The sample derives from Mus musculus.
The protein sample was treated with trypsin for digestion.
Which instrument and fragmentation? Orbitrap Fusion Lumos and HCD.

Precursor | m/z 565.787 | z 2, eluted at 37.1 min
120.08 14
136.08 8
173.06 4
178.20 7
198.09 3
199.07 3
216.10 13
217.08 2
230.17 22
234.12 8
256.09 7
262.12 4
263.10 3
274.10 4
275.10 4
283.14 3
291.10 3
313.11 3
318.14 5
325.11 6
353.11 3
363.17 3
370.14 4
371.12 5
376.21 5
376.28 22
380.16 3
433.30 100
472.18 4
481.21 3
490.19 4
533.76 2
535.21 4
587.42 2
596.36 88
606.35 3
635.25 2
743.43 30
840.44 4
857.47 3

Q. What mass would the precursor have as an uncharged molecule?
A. With 1.00728 as the proton mass, (m/z − 1.00728) × 2 = 1129.559 Da.

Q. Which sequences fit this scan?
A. {"GDTNFYGK(+229.16)": 0.99}

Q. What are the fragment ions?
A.
m/z 120.08: Imm-F
m/z 136.08: Imm-Y
m/z 173.06: b2
m/z 198.09: int(TN-H2O)
m/z 199.07: int(DT-H2O)
m/z 216.10: int(TN)
m/z 217.08: int(DT)
m/z 230.17: whole tag
m/z 234.12: int(NF-CO)
m/z 256.09: b3-H2O
m/z 262.12: int(NF)
m/z 274.10: b3
m/z 363.17: int(TNF)
m/z 370.14: b4-H2O
m/z 371.12: b4-NH3
m/z 376.28: y1
m/z 433.30: y2
m/z 535.21: b5
m/z 596.36: y3
m/z 743.43: y4
m/z 840.44: y5-NH3
m/z 857.47: y5

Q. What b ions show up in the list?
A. b2, b3 and b5.

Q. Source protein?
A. Methylmalonate-semialdehyde/malonate-semialdehyde dehydrogenase [acylating], mitochondrial (Aldh6a1, Q9EQ20), residues 493 to 500.

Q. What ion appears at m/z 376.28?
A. Peak at m/z 376.28, assigned y1: the last residue (K), charge 1+.

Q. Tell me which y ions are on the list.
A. y1, y2, y3, y4 and y5.